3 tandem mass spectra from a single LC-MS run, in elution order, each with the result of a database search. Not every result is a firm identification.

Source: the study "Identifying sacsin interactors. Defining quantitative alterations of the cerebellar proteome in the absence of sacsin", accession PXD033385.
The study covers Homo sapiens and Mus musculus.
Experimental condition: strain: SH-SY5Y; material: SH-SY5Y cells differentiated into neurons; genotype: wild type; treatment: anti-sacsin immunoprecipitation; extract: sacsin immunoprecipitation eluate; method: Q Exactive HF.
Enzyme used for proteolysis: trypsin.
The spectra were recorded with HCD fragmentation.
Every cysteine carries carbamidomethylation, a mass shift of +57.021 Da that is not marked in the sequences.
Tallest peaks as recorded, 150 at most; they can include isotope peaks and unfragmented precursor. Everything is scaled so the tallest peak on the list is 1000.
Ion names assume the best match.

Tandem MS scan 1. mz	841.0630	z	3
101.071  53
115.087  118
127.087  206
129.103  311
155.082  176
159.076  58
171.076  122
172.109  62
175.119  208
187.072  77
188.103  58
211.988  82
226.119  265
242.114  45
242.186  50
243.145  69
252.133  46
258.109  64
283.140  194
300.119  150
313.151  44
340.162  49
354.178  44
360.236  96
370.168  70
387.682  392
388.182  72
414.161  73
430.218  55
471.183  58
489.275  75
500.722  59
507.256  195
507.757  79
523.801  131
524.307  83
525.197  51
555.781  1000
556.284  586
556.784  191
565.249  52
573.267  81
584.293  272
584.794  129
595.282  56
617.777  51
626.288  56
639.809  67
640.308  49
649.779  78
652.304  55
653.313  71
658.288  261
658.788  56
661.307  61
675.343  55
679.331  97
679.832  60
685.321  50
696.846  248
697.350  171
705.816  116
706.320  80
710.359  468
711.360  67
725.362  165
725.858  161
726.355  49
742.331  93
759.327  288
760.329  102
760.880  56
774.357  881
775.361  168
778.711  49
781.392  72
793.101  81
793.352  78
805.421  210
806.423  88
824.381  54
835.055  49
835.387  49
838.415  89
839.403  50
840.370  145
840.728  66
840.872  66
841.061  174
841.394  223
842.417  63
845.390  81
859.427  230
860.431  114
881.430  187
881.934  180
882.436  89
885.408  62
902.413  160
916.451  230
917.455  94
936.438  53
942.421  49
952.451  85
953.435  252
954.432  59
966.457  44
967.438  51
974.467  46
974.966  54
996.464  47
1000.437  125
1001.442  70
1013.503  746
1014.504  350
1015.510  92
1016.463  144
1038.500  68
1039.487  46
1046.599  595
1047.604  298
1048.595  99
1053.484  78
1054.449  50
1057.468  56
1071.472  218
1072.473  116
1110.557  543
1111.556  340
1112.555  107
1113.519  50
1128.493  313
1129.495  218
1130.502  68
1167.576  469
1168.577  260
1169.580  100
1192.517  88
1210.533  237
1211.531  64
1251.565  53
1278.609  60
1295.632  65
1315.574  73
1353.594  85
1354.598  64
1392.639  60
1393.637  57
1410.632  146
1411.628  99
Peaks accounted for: 555.78 is y11^2, 1013.50 is y10, 556.28 is y11^2 iso1, 1110.56 is y11, 1167.58 is y12, 1014.50 is y10 iso1, 1111.56 is y11 iso1, 1128.49 is b13, 759.33 is b8, 584.29 is y12^2, 226.12 is int(PQ), 1168.58 is y12 iso1, 696.85 is y14^2, 859.43 is y8, 916.45 is y9, 841.39 is precursor^3 iso2, 1071.47 is b12, 1129.50 is b13 iso1, 175.12 is y1, 127.09 is int(PG-CO), 507.26 is y10^2, 283.14 is int(GPQ), 556.78 is y11^2 iso2, 881.43 is y19^2, 881.93 is y19^2 iso1, 155.08 is int(PG), 841.06 is precursor^3 iso1, 697.35 is y14^2 iso1, 725.36 is y15^2, 725.86 is y15^2 iso1, 1410.63 is b16, 1016.46 is b23^2, 584.79 is y12^2 iso1, 1000.44 is b11, 705.82 is b16^2, 1072.47 is b12 iso1, 860.43 is y8 iso1, 1112.56 is y11 iso2, 760.33 is b8 iso1, 1169.58 is y12 iso2, 1411.63 is b16 iso1, 360.24 is y3, 917.46 is y9 iso1, 1015.51 is y10 iso2, 882.44 is y19^2 iso2, 1353.59 is b15, 573.27 is b6, 706.32 is b16^2 iso1, 507.76 is y10^2 iso1, 187.07 is b2, 489.28 is y4, 1001.44 is b11 iso1, 243.15 is int(NK), 1038.50 is y22^2, 1130.50 is b13 iso2, 639.81 is y13-NH3^2, 840.73 is precursor^3, 1295.63 is y13, 1354.60 is b15 iso1, 172.11 is y3-NH3^2, 1278.61 is y13-NH3, 500.72 is b11^2, 159.08 is a2, 760.88 is y16^2, 675.34 is y6, 430.22 is y8^2, 974.97 is y21^2 iso1, 101.07 is imm Q, 1054.45 is b12-NH3, 640.31 is y13-NH3^2 iso1, 835.39 is precursor-NH3^3 iso1, 340.16 is int(GPQG), 835.06 is precursor-NH3^3, 778.71 is y25^3, 726.36 is y15^2 iso2, 974.47 is y21^2, 252.13 is int(GPP), 242.11 is int(PGS), 354.18 is int(AGPQ), 313.15 is int(PGSA)
Sequence: GESGNKGEPGSAGPQGPPGPSGEEGKR via the M+1 peak (99%)
Calculated monoisotopic mass: 2519.1637 Da
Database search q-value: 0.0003
Neutral mass: 2520.167 Da (M+1 peak)

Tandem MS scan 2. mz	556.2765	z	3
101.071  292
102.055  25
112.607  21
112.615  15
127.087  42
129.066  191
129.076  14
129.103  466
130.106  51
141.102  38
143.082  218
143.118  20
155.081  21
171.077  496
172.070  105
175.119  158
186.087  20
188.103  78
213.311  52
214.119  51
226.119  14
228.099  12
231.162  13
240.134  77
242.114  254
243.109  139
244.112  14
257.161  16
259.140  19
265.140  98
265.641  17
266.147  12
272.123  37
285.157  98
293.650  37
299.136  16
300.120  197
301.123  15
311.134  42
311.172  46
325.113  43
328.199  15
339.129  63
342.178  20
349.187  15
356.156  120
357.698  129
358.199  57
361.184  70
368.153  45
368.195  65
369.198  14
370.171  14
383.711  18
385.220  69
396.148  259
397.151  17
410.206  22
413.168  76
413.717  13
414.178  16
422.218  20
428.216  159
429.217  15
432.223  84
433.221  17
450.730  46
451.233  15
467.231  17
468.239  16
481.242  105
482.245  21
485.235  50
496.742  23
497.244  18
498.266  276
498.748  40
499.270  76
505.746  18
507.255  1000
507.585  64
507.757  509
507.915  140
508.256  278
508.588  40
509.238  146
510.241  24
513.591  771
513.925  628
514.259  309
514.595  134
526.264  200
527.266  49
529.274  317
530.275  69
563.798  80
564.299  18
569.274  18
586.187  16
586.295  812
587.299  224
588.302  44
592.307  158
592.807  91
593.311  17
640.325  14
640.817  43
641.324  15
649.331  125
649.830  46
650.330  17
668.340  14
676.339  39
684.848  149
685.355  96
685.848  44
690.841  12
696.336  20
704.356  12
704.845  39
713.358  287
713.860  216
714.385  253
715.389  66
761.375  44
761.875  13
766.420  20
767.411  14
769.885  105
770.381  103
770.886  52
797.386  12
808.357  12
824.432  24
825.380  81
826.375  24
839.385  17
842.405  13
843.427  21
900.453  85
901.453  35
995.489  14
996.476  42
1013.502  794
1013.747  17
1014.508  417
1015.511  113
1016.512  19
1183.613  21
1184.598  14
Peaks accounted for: 586.30 is y6, 529.27 is y5, 713.36 is y15^2, 242.11 is b3, 714.39 is y7, 587.30 is y6 iso1, 713.86 is y15^2 iso1, 526.26 is int(PGKN[Deamidated]GA), 175.12 is y1, 684.85 is y14^2, 357.70 is y7^2, 265.14 is y5^2, 685.36 is y14^2 iso1, 825.38 is b9, 530.28 is y5 iso1, 715.39 is y7 iso1, 358.20 is y7^2 iso1, 214.12 is a3, 527.27 is int(PGKN[Deamidated]GA) iso1, 588.30 is y6 iso2, 127.09 is a2, 676.34 is y14-NH3^2, 704.85 is y15-NH3^2, 293.65 is y6^2, 102.06 is imm E, 824.43 is y9-H2O, 155.08 is b2, 569.27 is y6-NH3, 265.64 is y5^2 iso1, 257.16 is int(GAK), 299.14 is b4, 349.19 is y7-NH3^2, 767.41 is y8-H2O, 226.12 is int(PGA), 704.36 is y15-H2O^2
Sequence: GPSGEPGKN[Deamidated]GAKGEPGAR (55%); else GPSGEPGKN[Deamidated]GAKGPEGAR (5%)
Neutral mass: 1665.808 Da

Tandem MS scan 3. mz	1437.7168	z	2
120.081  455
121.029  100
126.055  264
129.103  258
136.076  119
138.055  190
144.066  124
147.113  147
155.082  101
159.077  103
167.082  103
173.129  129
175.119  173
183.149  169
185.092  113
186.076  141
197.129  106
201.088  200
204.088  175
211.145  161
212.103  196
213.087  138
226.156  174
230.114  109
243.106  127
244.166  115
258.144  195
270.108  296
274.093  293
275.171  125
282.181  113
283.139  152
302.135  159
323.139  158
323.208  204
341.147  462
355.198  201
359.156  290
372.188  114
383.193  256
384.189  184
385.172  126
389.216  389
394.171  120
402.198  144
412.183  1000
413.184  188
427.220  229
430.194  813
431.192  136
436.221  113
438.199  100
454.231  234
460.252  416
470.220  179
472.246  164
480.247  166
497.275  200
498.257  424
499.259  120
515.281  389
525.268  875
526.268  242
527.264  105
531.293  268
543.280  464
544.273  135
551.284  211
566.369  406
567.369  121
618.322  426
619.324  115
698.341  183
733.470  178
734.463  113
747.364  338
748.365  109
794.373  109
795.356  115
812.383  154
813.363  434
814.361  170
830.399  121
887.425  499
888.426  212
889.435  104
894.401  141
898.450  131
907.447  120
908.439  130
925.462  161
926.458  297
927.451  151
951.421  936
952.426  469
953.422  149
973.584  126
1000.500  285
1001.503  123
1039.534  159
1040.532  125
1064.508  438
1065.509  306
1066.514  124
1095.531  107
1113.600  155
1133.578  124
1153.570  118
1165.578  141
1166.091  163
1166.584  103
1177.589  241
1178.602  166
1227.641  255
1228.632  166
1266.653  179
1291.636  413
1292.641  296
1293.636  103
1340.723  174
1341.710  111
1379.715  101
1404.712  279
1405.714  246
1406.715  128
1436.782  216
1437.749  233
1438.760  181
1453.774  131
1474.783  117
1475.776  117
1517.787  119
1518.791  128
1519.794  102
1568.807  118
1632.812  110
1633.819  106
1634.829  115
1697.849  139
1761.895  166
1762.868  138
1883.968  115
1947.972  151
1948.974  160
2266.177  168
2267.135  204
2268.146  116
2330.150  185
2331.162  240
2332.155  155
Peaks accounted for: 412.18 is b5-H2O, 951.42 is y9, 525.27 is b6-H2O, 430.19 is b5, 887.43 is y9-CH4SO, 952.43 is y9 iso1, 543.28 is b6, 341.15 is b4-H2O, 1064.51 is y10, 618.32 is y6, 460.25 is y4, 1291.64 is y12, 389.22 is y3, 515.28 is a6, 747.36 is y7, 1065.51 is y10 iso1, 926.46 is b10 iso1, 1292.64 is y12 iso1, 270.11 is int(PDG), 359.16 is b4, 1000.50 is y10-CH4SO, 1404.71 is y13, 531.29 is y5, 129.10 is y1-H2O, 383.19 is int(LPDG), 1227.64 is y12-CH4SO, 1405.71 is y13 iso1, 526.27 is b6-H2O iso1, 1177.59 is y11, 2331.16 is y22 iso1, 888.43 is y9-CH4SO iso1, 201.09 is int(EA), 212.10 is b3-H2O, 258.14 is y2-NH3, 413.18 is b5-H2O iso1, 2330.15 is y22, 1340.72 is y13-CH4SO, 183.15 is int(LP-CO), 1178.60 is y11 iso1, 1761.90 is y16, 211.15 is int(LP), 925.46 is b10, 1948.97 is y18 iso1, 302.14 is int(TEA), 2332.16 is y22 iso2, 812.38 is b9, 1947.97 is y18, 953.42 is y9 iso2, 147.11 is y1, 402.20 is a5, 1165.58 is y22^2, 894.40 is y8, 213.09 is int(PD), 1406.72 is y13 iso2, 1518.79 is y14 iso1, 275.17 is y2, 1133.58 is y22-CH4SO^2, 1066.51 is y10 iso2, 1001.50 is y10-CH4SO iso1, 830.40 is y8-CH4SO, 907.45 is b10-H2O, 1517.79 is y14, 1634.83 is y15 iso2, 619.32 is y6 iso1, 1883.97 is y18-CH4SO, 372.19 is y3-NH3, 185.09 is int(PD-CO), 282.18 is int(ALP), 1632.81 is y15, 794.37 is b9-H2O, 748.37 is y7 iso1, 230.11 is b3, 1633.82 is y15 iso1, 889.44 is y9-CH4SO iso2, 159.08 is int(GT), 1293.64 is y12 iso2, 1519.79 is y14 iso2
Sequence: AGTEALPDGLSVEDILNLLGM[Oxidation]ESAANQK via the M+2 peak (99%)
Calculated monoisotopic mass: 2871.4172 Da
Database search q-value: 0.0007
Neutral mass: 2873.419 Da (M+2 peak)